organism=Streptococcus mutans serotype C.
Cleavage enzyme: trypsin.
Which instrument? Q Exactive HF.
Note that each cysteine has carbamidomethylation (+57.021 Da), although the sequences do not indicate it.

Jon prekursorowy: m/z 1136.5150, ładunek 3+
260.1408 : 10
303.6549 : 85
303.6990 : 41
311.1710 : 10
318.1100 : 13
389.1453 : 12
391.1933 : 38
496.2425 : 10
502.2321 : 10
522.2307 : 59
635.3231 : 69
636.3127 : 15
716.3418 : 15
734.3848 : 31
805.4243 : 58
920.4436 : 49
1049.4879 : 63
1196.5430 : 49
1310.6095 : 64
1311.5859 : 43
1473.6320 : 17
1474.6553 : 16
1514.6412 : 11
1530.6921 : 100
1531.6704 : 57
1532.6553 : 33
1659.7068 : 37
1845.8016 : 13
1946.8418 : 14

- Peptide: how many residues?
  30 residues.

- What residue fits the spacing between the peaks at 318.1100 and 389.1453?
  Gap 71.0353: alanine (A), residue mass 71.0371.

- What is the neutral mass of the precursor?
  From (m/z − 1.00728) × 3 we get 3406.523 Da.

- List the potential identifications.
  GEMALGQNPVVAYMTWEGYNFEDAVIMSER
Confidence: 0.99

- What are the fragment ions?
  - int NPV, 311.17
- b_3, 318.11
- b_4, 389.15
- y_3, 391.19
- b_5, 502.23
- y_4, 522.23
- y_5, 635.32
- y_6, 734.38
- y_7, 805.42
- y_8, 920.44
- y_9, 1049.49
- y_10, 1196.54
- y_11, 1310.61
- y_12, 1473.63
- y_13, 1530.69
- y_14, 1659.71
- y_15, 1845.80
- y_16, 1946.84

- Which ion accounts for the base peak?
  Peak at m/z 1530.6921, assigned y_13: the last 13 residues (GYNFEDAVIMSER), charge 1+.

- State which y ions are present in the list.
  y3, y4, y5, y6, y7, y8, y9, y10, y11, y12, y13, y14, y15 and y16.